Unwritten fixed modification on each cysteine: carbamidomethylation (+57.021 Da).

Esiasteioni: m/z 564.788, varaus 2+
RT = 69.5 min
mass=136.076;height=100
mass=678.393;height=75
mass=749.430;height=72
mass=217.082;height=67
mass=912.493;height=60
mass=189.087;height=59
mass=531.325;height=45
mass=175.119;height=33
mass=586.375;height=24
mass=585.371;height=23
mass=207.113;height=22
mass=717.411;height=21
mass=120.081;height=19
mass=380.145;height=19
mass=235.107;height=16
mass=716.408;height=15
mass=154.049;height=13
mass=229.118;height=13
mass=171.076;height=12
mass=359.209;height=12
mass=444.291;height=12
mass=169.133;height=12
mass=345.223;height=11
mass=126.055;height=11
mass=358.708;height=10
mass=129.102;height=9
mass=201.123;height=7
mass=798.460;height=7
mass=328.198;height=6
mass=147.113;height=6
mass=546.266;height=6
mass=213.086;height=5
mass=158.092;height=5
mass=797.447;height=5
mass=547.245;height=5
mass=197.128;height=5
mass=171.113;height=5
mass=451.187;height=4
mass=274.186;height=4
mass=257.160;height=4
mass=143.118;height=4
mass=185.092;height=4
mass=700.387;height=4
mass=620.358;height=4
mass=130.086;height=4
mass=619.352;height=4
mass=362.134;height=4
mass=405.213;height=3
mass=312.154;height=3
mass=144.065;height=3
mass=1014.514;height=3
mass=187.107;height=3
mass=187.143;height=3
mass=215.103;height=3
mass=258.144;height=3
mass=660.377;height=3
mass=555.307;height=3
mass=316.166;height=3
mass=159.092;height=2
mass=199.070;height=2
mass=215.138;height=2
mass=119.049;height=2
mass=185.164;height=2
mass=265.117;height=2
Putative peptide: SEYAFSVAVR (high, 99%)
Chemical formula: C51H77N13O16; Cleavages seen: 8 of 9; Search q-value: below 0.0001; From protein: Protein ApaG (apaG, Q1LIH9); Organism: Cupriavidus metallidurans; Precursor neutral mass: 1127.561 Da; Stretches of unproven order: S1-E2
Fragment assignments: 120.08 = F immonium, 136.08 = Y immonium, 143.12 = internal-VA-CO, 158.09 = y1-NH3, 171.11 = internal-VA, 175.12 = y1, 187.11 = internal-SV, 189.09 = a2, 199.07 = b2-H2O, 207.11 = internal-YA-CO, 217.08 = b2, 235.11 = internal-YA, 257.16 = y2-NH3, 258.14 = internal-SVA, 274.19 = y2, 328.20 = y3-NH3, 345.22 = y3, 362.13 = b3-H2O, 380.15 = b3, 405.21 = internal-AFSV, 444.29 = y4, 451.19 = b4, 531.33 = y5, 660.38 = y6-H2O, 678.39 = y6, 749.43 = y7, 912.49 = y8

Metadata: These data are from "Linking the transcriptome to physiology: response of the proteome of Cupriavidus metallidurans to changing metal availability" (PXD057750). The sample originates from Cupriavidus metallidurans CH34. Cupriavidus metallidurans CH34 and its plasmid-free derivative AE104 were challenged with a toxic metal mix or starved of metals with EDTA and compared with untreated controls. Label-free bottom-up proteomics measured the proteome changes after 3 hours (1.5 cell duplications), in soluble and membrane fractions. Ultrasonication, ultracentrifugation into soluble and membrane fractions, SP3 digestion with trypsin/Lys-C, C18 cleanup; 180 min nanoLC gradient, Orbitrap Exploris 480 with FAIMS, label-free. Recorded for this sample: medium: Tris-buffered mineral salt medium with sodium gluconate. Proteins were cut into peptides with trypsin. Spectra were acquired by HCD fragmentation; the instrument was Orbitrap Exploris 480.